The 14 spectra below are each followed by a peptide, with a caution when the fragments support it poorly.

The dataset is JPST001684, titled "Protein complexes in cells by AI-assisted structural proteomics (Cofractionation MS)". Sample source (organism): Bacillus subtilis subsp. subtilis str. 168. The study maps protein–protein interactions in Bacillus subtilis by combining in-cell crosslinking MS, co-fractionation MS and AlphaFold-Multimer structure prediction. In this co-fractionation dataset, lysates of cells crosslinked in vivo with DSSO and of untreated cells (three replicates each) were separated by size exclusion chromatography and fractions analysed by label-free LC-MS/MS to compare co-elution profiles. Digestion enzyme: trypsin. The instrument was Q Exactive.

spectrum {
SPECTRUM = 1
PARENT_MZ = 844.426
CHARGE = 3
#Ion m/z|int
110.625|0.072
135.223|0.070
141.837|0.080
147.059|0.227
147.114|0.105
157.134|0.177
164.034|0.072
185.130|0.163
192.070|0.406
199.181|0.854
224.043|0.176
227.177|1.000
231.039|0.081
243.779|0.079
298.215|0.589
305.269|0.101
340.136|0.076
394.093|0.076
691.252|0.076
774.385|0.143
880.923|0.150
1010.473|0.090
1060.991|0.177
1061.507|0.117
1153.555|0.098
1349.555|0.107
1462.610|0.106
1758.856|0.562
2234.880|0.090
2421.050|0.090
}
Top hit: LLAITSC[+71.0371]PNGIAHTYMAAEN[+0.9840]LQK
Reliability: speculative, 35%
Other candidates: LLAITSC[+71.0371]PN[+0.9840]GIAHTYMAAENLQK (speculative, 20%); LLAITSC[+71.0371]PNGIAHTYMAAENLQ[+0.9840]K (speculative, 20%)
Positional isomers that this scan does not fully resolve.
Peak labels, taking the likeliest candidate: 147.114 y1, 1758.856 y16, 1010.473 y18^2, 1060.991 y19^2, 227.177 b2, 298.215 b3, 199.181 a2, 157.134 internal LA-CO, 185.130 internal LA

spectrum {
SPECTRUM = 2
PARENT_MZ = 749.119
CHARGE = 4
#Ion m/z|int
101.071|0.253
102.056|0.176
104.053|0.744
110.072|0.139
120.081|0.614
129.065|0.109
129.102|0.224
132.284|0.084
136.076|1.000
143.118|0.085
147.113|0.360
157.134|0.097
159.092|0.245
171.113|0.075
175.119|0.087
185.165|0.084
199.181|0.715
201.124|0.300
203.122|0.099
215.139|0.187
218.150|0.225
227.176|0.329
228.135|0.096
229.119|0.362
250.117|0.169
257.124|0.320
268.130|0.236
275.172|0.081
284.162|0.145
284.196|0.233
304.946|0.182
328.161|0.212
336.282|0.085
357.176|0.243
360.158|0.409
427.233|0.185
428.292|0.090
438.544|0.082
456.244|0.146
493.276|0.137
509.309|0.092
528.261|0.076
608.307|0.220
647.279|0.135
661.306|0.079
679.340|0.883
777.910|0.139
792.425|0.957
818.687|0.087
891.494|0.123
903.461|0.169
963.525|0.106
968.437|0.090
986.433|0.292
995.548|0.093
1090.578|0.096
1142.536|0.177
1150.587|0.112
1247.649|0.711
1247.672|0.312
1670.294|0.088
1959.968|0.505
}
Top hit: AGQAVSDDIEVGMMVEIPSTAVIADQFAK with an M+1 precursor
Reliability: firm, 99%
Elemental formula: C129H210N32O45S2
Backbone bonds with an ion: 14 of 28
Taxon: Bacillus subtilis
Peak labels: 147.113 y1, 218.150 y2, 493.276 y4, 608.307 y5, 679.340 y6, 792.425 y7, 891.494 y8, 1247.672 y12, 129.065 b2, 257.124 b3, 328.161 b4, 427.233 b5, 986.433 b10, 1142.536 b12, 129.102 y1-H2O, 201.124 y2-NH3, 968.437 b10-H2O, 101.071 a2, 143.118 internal AV-CO, 171.113 internal AV, 229.119 internal DI, 284.196 internal AVI, 357.176 internal PSTA, 360.158 internal MVE, 456.244 internal PSTAV, 102.056 imm. E, 104.053 imm. M, 120.081 imm. F

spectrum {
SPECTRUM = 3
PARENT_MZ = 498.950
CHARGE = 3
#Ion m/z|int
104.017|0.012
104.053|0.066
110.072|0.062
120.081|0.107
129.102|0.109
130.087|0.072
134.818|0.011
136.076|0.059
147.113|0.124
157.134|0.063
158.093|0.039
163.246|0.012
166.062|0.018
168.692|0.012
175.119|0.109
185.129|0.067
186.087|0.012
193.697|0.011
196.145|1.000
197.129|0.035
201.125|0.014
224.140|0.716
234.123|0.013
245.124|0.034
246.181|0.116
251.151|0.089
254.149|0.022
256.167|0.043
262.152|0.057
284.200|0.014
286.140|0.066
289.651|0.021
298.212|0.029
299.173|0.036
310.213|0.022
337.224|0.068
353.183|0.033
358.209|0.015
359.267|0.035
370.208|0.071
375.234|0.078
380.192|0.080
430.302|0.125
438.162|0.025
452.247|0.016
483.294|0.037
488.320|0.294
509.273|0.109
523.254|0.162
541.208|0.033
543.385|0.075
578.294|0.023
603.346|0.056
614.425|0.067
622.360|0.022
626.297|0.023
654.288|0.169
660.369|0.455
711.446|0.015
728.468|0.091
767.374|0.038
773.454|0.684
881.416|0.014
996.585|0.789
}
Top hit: IHEE(+14.02)MINALAIVK
Reliability: good, 85%
Elemental formula: C67H115N17O19S
Backbone bonds with an ion: 11 of 12
Taxon: Bacillus subtilis
Peak labels: 147.113 y1, 246.181 y2, 359.267 y3, 430.302 y4, 543.385 y5, 614.425 y6, 728.468 y7, 251.151 b2, 380.192 b3, 523.254 b4, 654.288 b5, 767.374 b6, 881.416 b7, 129.102 y1-H2O, 130.087 y1-NH3, 711.446 y7-NH3, 626.297 a5, 256.167 internal ALA, 298.212 internal LAI, 299.173 internal INA, 370.208 internal NALA, 541.208 internal HEE(+14.02)M, 104.053 imm. M, 110.072 imm. H

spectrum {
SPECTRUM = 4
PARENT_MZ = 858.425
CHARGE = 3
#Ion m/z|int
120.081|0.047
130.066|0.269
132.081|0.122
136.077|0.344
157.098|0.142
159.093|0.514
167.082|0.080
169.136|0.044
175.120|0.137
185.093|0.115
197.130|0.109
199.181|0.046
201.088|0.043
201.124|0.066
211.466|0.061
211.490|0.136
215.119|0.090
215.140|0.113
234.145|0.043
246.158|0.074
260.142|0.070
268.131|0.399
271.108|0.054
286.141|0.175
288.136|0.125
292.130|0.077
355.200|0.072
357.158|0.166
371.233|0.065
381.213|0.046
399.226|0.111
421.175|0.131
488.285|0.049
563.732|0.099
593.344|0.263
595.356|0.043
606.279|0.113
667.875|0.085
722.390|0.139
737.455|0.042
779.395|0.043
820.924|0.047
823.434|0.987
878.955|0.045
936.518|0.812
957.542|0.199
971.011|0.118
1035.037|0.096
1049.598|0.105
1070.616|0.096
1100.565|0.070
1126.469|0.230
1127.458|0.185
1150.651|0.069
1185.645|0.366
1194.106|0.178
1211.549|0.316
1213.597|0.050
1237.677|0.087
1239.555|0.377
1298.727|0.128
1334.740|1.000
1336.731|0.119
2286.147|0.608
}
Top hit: WTSMQAIDNGIPSTIITESLFAR with a sodium ion in place of a proton (+21.982 Da); the site is not settled
Reliability: good, 90%
Taxon: Bacillus subtilis
Peak labels: 175.120 y1, 246.158 y2, 593.344 y5, 722.390 y6, 823.434 y7, 936.518 y8, 1049.598 y9, 1150.651 y10, 1237.677 y11, 1334.740 y12, 667.875 y12^2, 2286.147 y21, 1194.106 y22^2, 288.136 b2, 1126.469 b10, 1239.555 b11, 357.158 b3-H2O, 260.142 a2, 1211.549 a11, 157.098 internal PS-CO, 167.082 internal PS-H2O, 185.093 internal PS, 197.130 internal TI-H2O, 201.124 internal SL, 215.140 internal TI, 268.131 internal PST-H2O, 286.141 internal PST, 355.200 internal GIPS, 399.226 internal IPST, 120.081 imm. F, 159.093 imm. W

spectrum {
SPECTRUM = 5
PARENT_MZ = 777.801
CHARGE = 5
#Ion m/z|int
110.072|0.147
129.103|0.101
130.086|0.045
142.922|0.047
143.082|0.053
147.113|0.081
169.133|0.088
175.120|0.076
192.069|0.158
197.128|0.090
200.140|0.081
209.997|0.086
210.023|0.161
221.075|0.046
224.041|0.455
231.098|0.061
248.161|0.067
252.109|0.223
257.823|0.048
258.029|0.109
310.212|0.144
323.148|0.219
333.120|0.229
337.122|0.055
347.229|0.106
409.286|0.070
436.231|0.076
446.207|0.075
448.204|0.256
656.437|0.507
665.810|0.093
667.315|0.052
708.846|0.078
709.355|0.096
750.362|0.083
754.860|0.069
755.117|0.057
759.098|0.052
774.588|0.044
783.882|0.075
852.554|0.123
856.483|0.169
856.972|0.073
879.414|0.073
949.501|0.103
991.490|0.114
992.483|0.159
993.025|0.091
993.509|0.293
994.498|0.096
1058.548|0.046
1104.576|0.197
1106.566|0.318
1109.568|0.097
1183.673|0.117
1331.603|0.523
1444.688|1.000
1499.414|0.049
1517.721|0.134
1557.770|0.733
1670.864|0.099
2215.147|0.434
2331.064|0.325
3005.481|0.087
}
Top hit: GGHAIITADHGN(+0.98)ADILITESGEPHTAHTTNPVPVIVTK
Reliability: fair, 75%
Peak labels: 147.113 y1, 248.161 y2, 347.229 y3, 656.437 y6, 852.554 y8, 856.483 y16^2, 949.501 y18^2, 993.025 y19^2, 2215.147 y21, 252.109 b3, 323.148 b4, 436.231 b5, 1331.603 b14, 1444.688 b15, 1557.770 b16, 1670.864 b17, 994.498 b20^2, 129.103 y1-H2O, 130.086 y1-NH3, 169.133 internal PV-CO, 197.128 internal PV, 231.098 internal TE, 310.212 internal PVI, 409.286 internal VPVI, 110.072 imm. H

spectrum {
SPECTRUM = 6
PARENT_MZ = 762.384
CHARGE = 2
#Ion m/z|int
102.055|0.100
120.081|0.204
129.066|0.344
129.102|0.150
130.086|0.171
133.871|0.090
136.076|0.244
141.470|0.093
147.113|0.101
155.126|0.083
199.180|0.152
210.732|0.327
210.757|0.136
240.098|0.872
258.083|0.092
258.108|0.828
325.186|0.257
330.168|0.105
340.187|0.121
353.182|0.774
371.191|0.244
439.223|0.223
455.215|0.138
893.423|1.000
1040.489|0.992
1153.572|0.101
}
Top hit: none found

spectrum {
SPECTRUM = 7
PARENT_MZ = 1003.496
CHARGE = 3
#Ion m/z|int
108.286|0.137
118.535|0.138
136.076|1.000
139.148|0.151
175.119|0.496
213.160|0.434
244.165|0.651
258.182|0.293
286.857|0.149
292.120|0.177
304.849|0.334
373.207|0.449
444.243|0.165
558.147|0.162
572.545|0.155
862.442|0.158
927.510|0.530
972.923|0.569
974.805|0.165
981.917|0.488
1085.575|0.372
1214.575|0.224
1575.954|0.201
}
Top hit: no reliable match

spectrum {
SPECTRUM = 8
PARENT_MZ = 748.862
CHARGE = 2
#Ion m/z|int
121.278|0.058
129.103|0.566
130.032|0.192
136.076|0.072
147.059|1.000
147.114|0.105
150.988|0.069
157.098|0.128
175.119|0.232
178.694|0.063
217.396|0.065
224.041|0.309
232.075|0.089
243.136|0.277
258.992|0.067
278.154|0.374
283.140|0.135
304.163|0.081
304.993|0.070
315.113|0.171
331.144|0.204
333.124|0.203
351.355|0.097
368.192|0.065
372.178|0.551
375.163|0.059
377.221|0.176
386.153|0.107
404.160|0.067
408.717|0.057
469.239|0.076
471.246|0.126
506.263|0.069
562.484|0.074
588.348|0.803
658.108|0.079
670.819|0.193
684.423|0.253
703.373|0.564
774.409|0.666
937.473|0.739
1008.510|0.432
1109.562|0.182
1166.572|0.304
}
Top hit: GVC[+71.0371]GTAYAN[+0.9840]GKVER
Reliability: good, 90%
Taxon: Bacillus subtilis
Peak labels: 175.119 y1, 304.163 y2, 588.348 y5, 703.373 y6, 774.409 y7, 937.473 y8, 469.239 y8^2, 1008.510 y9, 1109.562 y10, 1166.572 y11, 670.819 y12^2, 157.098 b2, 331.144 b3, 129.103 a2, 232.075 internal C[+71.0371]G, 315.113 internal C[+71.0371]GT-H2O, 333.124 internal C[+71.0371]GT, 404.160 internal C[+71.0371]GTA, 136.076 imm. Y

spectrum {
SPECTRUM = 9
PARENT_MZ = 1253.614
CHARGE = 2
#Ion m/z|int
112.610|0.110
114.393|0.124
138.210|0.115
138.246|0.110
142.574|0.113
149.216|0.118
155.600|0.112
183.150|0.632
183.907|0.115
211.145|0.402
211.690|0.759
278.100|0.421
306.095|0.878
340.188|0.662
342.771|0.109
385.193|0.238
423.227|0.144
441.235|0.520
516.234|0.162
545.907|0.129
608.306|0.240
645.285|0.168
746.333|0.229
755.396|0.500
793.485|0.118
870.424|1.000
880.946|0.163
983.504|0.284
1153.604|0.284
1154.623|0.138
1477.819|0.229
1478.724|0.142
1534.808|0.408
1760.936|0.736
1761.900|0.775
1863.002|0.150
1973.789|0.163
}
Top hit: MC[+71.0371]PIETPEGPNIGLIN[+0.9840]SLSSYAK
Reliability: good, 90%
Taxon: Bacillus subtilis
Peak labels: 755.396 y7, 870.424 y8, 983.504 y9, 1153.604 y11, 1534.808 y15, 1760.936 y17, 880.946 y17^2, 306.095 b2, 516.234 b4, 645.285 b5, 746.333 b6, 278.100 a2, 183.150 internal PI-CO, 211.145 internal PI, 340.188 internal PIE, 385.193 internal C[+71.0371]PI, 441.235 internal PIET, 608.306 internal PEGPNI

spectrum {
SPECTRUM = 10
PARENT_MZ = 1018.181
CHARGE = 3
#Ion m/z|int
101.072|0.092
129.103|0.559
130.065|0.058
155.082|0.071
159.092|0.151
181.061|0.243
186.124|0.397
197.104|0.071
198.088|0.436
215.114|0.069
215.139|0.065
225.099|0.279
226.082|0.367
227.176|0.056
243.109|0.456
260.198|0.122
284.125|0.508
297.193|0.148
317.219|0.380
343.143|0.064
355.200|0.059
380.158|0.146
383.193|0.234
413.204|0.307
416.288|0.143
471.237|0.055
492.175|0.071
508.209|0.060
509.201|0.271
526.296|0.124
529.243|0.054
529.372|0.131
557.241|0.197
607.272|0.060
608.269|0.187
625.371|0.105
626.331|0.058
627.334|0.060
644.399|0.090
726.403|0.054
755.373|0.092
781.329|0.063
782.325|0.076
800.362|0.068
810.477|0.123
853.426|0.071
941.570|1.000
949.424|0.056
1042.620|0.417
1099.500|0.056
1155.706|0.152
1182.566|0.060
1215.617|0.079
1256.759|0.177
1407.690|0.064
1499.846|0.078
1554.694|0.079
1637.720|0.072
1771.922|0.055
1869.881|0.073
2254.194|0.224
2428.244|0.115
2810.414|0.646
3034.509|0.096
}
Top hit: QNPGEVC[+71.0371]PAKWE[+14.0157]EGGETLTPSLDLVGKI
Reliability: speculative, 15%
Other candidates: QNPGEVC[+71.0371]PAKWEE[+14.0157]GGETLTPSLDLVGKI (speculative, 15%); QNPGEVC[+71.0371]PAKWEEGGE[+14.0157]TLTPSLDLVGKI (speculative, 5%)
Positional isomers that this scan does not fully resolve.
Peak labels, taking the likeliest candidate: 260.198 y2, 317.219 y3, 416.288 y4, 529.372 y5, 644.399 y6, 941.570 y9, 1042.620 y10, 1155.706 y11, 1256.759 y12, 1499.846 y15, 1771.922 y17, 2254.194 y21, 2428.244 y22, 2810.414 y26, 243.109 b2, 949.424 b17^2, 225.099 b2-H2O, 226.082 b2-NH3, 380.158 b4-NH3, 509.201 b5-NH3, 608.269 b6-NH3, 781.329 b7-H2O, 101.072 a1, 215.114 a2, 155.082 internal PG, 186.124 internal GK, 215.139 internal TL, 284.125 internal PGE, 297.193 internal PAK, 343.143 internal C[+71.0371]PA, 383.193 internal PGEV, 413.204 internal PSLD, 471.237 internal C[+71.0371]PAK, 557.241 internal PGEVC[+71.0371], 626.331 internal PAKWE[+14.0157], 755.373 internal PAKWE[+14.0157]E, 159.092 imm. W

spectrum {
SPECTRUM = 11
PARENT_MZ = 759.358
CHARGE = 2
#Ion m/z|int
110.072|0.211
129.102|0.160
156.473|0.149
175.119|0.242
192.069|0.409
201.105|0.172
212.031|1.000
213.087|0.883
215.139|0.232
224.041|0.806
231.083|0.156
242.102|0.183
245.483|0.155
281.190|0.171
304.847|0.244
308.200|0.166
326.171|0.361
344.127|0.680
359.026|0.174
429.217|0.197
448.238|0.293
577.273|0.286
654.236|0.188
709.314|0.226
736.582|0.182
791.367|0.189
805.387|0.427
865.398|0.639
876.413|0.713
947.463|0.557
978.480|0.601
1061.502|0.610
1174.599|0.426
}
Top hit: no reliable match

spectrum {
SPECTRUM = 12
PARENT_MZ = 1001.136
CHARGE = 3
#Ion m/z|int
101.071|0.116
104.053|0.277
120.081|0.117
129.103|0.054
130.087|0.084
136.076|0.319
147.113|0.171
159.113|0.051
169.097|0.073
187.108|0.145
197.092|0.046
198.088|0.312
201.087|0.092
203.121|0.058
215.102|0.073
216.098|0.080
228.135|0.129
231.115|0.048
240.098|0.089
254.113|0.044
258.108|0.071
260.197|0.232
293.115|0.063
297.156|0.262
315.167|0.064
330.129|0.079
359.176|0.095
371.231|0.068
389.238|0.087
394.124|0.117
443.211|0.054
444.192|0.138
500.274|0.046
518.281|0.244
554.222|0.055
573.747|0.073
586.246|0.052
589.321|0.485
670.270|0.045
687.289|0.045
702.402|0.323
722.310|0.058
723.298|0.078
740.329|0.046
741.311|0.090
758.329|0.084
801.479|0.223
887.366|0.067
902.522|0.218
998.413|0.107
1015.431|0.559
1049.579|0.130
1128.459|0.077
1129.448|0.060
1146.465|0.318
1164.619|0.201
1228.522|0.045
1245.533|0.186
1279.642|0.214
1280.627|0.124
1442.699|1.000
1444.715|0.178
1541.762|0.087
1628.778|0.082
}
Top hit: EAAGNE(+14.02)TAEQMVQSVYDDFTVIAEELK
Reliability: tentative, 50%
Other candidates: E(+14.02)AAGNETAEQMVQSVYDDFTVIAEELK (speculative, 35%)
Positional isomers that this scan does not fully resolve.
Taxon: Bacillus subtilis
Peak labels, taking the likeliest candidate: 147.113 y1, 260.197 y2, 389.238 y3, 518.281 y4, 589.321 y5, 702.402 y6, 801.479 y7, 902.522 y8, 1049.579 y9, 1164.619 y10, 1279.642 y11, 1442.699 y12, 1541.762 y13, 1628.778 y14, 201.087 b2, 586.246 b6, 687.289 b7, 758.329 b8, 887.366 b9, 1015.431 b10, 1146.465 b11, 1245.533 b12, 129.103 y1-H2O, 130.087 y1-NH3, 371.231 y3-H2O, 500.274 y4-H2O, 254.113 b3-H2O, 670.270 b7-NH3, 740.329 b8-H2O, 741.311 b8-NH3, 998.413 b10-NH3, 1128.459 b11-H2O, 1129.448 b11-NH3, 1228.522 b12-NH3, 159.113 internal SV-CO, 169.097 internal SV-H2O, 187.108 internal SV, 198.088 internal QS-H2O, 203.121 internal MV-CO, 216.098 internal QS, 228.135 internal VQ, 231.115 internal MV, 240.098 internal NE(+14.02)-H2O, 258.108 internal NE(+14.02), 297.156 internal VQS-H2O, 315.167 internal VQS, 330.129 internal AEE, 359.176 internal QMV, 394.124 internal YDD, 443.211 internal IAEE, 101.071 imm. Q, 104.053 imm. M, 120.081 imm. F, 136.076 imm. Y

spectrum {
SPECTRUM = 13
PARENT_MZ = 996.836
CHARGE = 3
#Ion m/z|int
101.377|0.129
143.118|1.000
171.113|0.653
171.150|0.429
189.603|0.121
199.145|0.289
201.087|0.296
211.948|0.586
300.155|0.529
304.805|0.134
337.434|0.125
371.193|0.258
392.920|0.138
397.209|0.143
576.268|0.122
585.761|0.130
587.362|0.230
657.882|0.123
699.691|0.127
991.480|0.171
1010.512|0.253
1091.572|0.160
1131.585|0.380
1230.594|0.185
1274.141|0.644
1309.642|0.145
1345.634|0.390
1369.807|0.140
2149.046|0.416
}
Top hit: GLEAASAQLEVIQIEGQAADYEDRIE(+14.02)R
Reliability: speculative, 15%
Other candidates: GLEAASAQLEVIQIEGQAADYEDR(+14.02)IER (speculative, 15%)
Positional isomers that this scan does not fully resolve.
Peak labels, taking the likeliest candidate: 587.362 y4, 1274.141 y22^2, 1309.642 y23^2, 171.113 b2, 300.155 b3, 371.193 b4, 143.118 a2, 201.087 internal EA

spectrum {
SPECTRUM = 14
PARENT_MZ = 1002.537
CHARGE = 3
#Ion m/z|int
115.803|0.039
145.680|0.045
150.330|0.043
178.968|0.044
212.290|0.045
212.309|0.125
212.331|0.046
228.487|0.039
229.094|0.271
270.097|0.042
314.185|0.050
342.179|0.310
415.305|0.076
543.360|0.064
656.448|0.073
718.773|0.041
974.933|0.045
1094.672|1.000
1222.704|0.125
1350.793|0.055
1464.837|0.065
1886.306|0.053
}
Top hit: NNILSQASQAMLAQANQQPQNVLQLLR(+14.02)
Reliability: tentative, 40%
Peak labels: 415.305 y3, 543.360 y4, 656.448 y5, 1094.672 y9, 1350.793 y11, 1464.837 y12, 229.094 b2, 342.179 b3, 314.185 a3